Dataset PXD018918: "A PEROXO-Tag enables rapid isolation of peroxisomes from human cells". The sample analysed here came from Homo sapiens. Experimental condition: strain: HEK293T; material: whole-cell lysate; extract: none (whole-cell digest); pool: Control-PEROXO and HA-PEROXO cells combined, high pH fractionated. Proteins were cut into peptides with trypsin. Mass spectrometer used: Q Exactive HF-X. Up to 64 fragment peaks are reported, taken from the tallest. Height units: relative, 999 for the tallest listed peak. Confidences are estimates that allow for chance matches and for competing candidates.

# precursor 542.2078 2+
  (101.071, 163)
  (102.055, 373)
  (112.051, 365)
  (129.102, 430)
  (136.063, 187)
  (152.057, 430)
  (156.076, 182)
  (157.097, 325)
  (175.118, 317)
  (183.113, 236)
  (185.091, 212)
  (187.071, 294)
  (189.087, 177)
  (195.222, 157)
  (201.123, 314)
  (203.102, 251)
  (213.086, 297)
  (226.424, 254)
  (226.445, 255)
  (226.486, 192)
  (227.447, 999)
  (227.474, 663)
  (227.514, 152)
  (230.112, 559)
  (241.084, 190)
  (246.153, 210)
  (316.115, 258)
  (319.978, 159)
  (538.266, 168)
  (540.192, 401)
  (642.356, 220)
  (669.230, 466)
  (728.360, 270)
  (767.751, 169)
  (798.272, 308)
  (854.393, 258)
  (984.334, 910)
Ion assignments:
175.118  y1+ +R
540.192  y4+ +EC(+45.99)S
669.230  y5+ +E
798.272  y6+ +E
984.334  y8+ +GE
157.097  b2+ +VG
129.102  a2+
316.115  int GEE
102.055  Imm-E
Peptide matches:
  VGEEEEC(+45.99)SR, probability 99%
Mods: methylthio (MMTS) blocking on C7
Chemical formula: C40H66N12O19S2
Precursor error: +0.2 ppm
Matched intensity: 32%
Backbone bonds with an ion: 6 of 8
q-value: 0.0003
Protein match: Myosin-14 (MYH14, Q7Z406)
Taxon: Homo sapiens
Measured neutral mass: 1082.401 Da
Order not shown by the fragments: E6-S8